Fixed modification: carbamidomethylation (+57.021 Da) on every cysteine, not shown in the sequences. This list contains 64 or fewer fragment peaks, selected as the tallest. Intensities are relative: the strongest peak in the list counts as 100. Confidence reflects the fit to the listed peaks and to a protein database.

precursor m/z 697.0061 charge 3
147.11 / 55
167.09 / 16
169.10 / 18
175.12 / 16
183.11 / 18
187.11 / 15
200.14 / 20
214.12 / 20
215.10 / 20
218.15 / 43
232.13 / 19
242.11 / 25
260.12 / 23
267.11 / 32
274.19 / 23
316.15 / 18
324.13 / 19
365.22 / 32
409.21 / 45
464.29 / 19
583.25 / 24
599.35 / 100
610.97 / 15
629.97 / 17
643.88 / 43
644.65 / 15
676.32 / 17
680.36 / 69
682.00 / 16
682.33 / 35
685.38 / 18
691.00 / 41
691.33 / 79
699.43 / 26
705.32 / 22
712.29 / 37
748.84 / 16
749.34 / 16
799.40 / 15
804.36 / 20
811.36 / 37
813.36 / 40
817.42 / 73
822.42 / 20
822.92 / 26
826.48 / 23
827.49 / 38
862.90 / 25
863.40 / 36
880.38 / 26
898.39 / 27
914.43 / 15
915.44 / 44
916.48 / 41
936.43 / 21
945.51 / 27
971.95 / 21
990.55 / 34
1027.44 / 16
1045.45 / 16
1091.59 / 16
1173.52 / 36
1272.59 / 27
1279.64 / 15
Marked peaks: -
Leading candidate: no confident match

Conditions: Recorded for this sample: method: data-dependent acquisition. Protease used: trypsin. Note that fragmentation was by HCD.